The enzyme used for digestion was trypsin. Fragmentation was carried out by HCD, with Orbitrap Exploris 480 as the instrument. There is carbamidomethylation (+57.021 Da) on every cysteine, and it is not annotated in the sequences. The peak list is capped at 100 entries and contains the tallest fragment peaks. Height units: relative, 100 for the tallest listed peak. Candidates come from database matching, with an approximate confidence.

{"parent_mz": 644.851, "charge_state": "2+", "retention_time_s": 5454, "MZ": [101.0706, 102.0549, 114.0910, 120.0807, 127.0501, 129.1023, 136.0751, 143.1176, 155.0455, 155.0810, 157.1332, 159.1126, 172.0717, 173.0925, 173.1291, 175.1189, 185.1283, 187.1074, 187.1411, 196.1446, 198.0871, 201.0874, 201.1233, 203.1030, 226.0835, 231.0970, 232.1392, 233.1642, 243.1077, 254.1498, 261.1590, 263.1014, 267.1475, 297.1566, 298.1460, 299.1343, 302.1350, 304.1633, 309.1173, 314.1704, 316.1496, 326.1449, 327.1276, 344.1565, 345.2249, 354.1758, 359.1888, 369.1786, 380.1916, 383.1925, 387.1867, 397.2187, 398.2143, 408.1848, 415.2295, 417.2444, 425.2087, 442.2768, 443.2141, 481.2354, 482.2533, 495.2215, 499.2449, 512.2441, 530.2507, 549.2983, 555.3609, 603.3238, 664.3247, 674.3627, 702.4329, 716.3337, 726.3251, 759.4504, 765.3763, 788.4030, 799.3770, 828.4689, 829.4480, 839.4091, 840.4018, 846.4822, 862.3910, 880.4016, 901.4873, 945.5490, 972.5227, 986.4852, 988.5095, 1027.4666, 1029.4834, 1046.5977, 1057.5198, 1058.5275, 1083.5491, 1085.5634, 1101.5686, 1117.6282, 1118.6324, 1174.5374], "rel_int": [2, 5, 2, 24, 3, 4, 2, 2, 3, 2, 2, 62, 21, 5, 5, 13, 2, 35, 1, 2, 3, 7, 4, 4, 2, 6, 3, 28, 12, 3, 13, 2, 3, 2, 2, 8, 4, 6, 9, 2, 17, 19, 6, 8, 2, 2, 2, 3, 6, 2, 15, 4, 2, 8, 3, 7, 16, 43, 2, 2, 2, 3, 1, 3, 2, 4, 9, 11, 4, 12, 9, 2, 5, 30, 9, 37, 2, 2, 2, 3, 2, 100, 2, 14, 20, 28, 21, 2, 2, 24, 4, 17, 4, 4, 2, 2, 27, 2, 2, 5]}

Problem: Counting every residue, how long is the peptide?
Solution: It contains 13 residues.

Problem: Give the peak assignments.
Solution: 175.12 y(1) +R | 232.14 y(2) +G | 345.22 y(3) +L | 442.28 y(4) +P | 555.36 y(5) +I | 702.43 y(6) +F | 759.45 y(7) +G | 846.48 y(8) +S | 945.55 y(9) +V | 1046.60 y(10) +T | 1117.63 y(11) +A | 172.07 b(2) +GN | 243.11 b(3) +A | 344.16 b(4) +T | 530.25 b(6) +VS | 828.47 y(8)-H2O | 829.45 y(8)-NH3 | 415.23 y(8)-NH3++ | 155.05 b(2)-NH3 | 226.08 b(3)-NH3 | 326.14 b(4)-H2O | 327.13 b(4)-NH3 | 425.21 b(5)-H2O | 512.24 b(6)-H2O | 716.33 b(8)-H2O | 155.08 internal-AT-H2O | 173.09 internal-AT | 173.13 internal-TV-CO | 201.12 internal-TV | 233.16 internal-FI-CO | 261.16 internal-FI | 120.08 Imm-F | 1118.63 y(11) iso1

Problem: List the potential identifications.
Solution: GNATVSGFIPLGR
Reliability: confident, 99%
Not ruled out: nothing close
Probable co-eluting peptide: SVEAINAWIER (2+), giving 187.11 b(2) | 304.16 y(2) | 316.15 b(3) | 387.19 b(4) | 417.24 y(3) | 603.32 y(4) | 674.36 y(5) | 788.40 y(6) | 901.49 y(7) | 972.52 y(8) | 1101.57 y(9)